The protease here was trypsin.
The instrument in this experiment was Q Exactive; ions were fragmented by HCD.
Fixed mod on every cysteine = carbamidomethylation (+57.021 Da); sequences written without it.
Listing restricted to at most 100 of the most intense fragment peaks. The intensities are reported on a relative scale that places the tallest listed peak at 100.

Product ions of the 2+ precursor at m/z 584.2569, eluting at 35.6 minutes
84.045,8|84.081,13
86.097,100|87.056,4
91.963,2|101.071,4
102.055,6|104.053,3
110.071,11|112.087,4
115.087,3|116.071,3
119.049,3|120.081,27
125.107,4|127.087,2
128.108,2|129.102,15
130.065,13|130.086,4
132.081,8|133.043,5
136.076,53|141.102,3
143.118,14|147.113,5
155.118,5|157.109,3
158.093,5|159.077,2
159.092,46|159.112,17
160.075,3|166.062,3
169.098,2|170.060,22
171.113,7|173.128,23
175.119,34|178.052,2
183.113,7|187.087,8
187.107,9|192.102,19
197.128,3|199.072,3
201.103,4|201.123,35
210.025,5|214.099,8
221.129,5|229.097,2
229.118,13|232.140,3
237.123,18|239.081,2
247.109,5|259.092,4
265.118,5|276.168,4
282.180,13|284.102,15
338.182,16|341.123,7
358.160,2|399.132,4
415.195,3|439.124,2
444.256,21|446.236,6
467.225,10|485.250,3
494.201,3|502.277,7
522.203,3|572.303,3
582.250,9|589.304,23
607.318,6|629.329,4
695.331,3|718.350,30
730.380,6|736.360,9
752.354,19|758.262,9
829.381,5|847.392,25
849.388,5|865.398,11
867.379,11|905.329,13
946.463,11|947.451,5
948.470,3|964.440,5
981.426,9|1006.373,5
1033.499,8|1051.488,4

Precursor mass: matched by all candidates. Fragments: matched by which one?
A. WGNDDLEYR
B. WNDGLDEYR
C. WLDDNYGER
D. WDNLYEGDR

B = WNDGLDEYR. The matched b and y ions number 5 for A, 8 for B, 3 for C and 3 for D.

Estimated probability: 99%
Peak identities: 84.045 -> Imm-E-18; 86.097 -> Imm-L/I; 87.056 -> Imm-N; 102.055 -> Imm-E; 112.087 -> Imm-R-17; 136.076 -> Imm-Y; 157.109 -> y1-18; 158.093 -> y1-17; 159.092 -> Imm-W; 175.119 -> y1; 284.102 -> b2-17; 338.182 -> y2; 358.160 -> internal-LDE; 399.132 -> b3-17; 467.225 -> y3; 582.250 -> y4; 695.331 -> y5; 752.354 -> y6; 867.379 -> y7; 981.426 -> y8